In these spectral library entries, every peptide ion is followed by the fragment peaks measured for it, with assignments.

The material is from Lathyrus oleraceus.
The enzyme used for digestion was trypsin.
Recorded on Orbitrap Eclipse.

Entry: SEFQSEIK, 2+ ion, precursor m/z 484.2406
84.044 / 56 [imm(E-18)]
84.081 / 47 [imm(K-17)]
86.096 / 46 [imm(L/I)]
87.055 / 15
98.060 / 44
101.071 / 21 [imm(Q)]
102.055 / 37 [imm(E)]
120.081 / 490 [imm(F)]
126.055 / 260
129.102 / 85 [y1-18]
130.086 / 98 [y1-17]
144.066 / 43
147.113 / 167 [y1]
153.066 / 24
154.050 / 169
165.102 / 86
170.045 / 15
171.077 / 266
172.061 / 23
189.087 / 999 [a2]
198.088 / 14 [internal-QS-18]
199.072 / 43 [b2-18]
216.098 / 26 [internal-QS]
217.082 / 560 [b2]
231.113 / 73
242.187 / 25 [y2-18]
249.124 / 20
259.108 / 59
260.197 / 246 [y2]
276.135 / 217 [internal-FQ]
327.131 / 34
328.121 / 17
330.167 / 43 [internal-SEI]
345.146 / 60
346.140 / 31 [b3-18]
363.167 / 43 [internal-FQS]
364.151 / 31 [b3]
367.691 / 34 [y6-17^2+]
371.230 / 58 [y3-18]
376.204 / 62 [y6^2+]
387.167 / 37
389.239 / 51 [y3]
440.216 / 20
446.205 / 14
451.717 / 14
456.189 / 19
457.173 / 28
458.228 / 22 [internal-QSEI]
464.215 / 17 [a4]
474.199 / 96 [b4-18]
475.184 / 19 [b4-17]
476.272 / 418 [y4]
492.210 / 117 [b4]
569.292 / 14
577.299 / 32
586.320 / 80 [y5-18]
587.303 / 188 [y5-17]
604.331 / 213 [y5]
605.296 / 27
716.361 / 45
733.388 / 25 [y6-18]
751.398 / 789 [y6]
862.431 / 37 [y7-18]
880.441 / 29 [y7]
P(correct): 99%